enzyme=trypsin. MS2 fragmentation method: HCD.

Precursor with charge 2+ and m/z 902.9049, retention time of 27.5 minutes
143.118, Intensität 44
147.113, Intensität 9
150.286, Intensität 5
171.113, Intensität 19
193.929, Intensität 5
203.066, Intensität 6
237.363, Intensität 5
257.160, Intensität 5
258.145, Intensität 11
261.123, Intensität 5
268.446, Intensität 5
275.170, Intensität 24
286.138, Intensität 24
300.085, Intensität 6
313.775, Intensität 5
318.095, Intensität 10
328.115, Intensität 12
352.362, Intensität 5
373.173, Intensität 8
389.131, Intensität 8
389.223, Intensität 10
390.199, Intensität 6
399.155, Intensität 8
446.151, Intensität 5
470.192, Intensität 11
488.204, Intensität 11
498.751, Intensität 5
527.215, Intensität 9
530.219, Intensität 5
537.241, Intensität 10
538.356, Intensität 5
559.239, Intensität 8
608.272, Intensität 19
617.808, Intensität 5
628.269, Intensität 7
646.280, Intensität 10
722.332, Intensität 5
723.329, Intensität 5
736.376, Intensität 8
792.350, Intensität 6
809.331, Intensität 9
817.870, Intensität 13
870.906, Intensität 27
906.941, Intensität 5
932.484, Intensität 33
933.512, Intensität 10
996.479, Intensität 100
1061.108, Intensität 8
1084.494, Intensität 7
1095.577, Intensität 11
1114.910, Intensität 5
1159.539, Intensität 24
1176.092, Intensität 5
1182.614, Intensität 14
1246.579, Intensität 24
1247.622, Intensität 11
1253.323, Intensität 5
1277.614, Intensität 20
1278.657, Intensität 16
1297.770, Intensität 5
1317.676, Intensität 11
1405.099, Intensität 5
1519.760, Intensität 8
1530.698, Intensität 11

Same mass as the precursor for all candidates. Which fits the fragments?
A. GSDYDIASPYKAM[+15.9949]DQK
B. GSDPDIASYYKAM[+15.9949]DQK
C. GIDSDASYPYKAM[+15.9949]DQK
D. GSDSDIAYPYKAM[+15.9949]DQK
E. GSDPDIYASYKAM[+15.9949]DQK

Option C: GIDSDASYPYKAM[+15.9949]DQK.

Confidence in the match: secure
Identified fragments: 147.11 = y_1 | 275.17 = y_2 | 390.20 = y_3 | 537.24 = y_4 | 608.27 = y_5 | 736.38 = y_6 | 996.48 = y_8 | 498.75 = y_8^2 | 1159.54 = y_9 | 1246.58 = y_10 | 171.11 = b_2 | 286.14 = b_3 | 373.17 = b_4 | 488.20 = b_5 | 559.24 = b_6 | 646.28 = b_7 | 809.33 = b_8 | 257.16 = y_2-H2O | 932.48 = y_8-CH4SO | 470.19 = b_5-H2O | 628.27 = b_7-H2O | 143.12 = a_2 | 258.15 = a_3 | 870.91 = parent-CH4SO^2 | 203.07 = int(DS) | 261.12 = int(YP) | 300.09 = int(DSD-H2O) | 318.10 = int(DSD) | 389.13 = int(DSDA)